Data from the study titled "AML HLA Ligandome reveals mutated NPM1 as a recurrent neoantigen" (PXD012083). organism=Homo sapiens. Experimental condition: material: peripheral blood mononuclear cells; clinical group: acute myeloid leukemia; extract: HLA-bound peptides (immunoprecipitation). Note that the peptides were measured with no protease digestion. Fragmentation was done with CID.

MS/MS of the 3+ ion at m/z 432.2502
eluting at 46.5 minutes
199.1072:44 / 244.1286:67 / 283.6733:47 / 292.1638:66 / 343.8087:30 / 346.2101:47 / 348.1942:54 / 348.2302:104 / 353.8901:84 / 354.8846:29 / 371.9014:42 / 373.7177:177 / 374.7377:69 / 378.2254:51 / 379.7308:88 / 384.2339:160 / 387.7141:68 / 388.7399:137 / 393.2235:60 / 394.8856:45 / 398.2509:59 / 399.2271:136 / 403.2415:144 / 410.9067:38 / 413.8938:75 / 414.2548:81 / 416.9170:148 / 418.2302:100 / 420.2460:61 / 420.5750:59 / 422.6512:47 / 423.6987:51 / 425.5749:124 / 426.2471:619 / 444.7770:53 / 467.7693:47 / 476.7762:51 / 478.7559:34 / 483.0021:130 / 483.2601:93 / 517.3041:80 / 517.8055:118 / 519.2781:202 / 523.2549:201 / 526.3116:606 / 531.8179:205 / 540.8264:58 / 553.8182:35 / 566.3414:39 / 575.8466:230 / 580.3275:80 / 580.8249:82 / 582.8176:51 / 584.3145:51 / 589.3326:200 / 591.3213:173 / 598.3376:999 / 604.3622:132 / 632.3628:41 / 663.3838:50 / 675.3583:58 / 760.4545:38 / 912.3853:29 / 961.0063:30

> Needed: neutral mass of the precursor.
1293.729 Da, from (m/z − 1.00728) × 3.

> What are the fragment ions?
[(418.2302, "y4+"), (519.2781, "y5+ +T"), (632.3628, "y6+ +L"), (760.4545, "y7+ +K"), (444.7770, "y8++ +K"), (526.3116, "y9++ +Y"), (575.8466, "y10++ +V"), (384.2339, "y10+++"), (604.3622, "y11++ +G"), (403.2415, "y11+++"), (244.1286, "b3+ +SGV"), (663.3838, "b6+ +YKK"), (388.7399, "b7++ +L"), (467.7693, "b9++ +TG"), (531.8179, "b10++ +K"), (589.3326, "b11++ +D"), (517.3041, "y9-H2O++"), (517.8055, "y9-NH3++"), (379.7308, "b7-H2O++"), (580.3275, "b11-H2O++"), (580.8249, "b11-NH3++"), (426.2471, "p-H2O+++"), (292.1638, "internal YK")]

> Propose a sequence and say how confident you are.
SGVYKKLTGKDV [secure]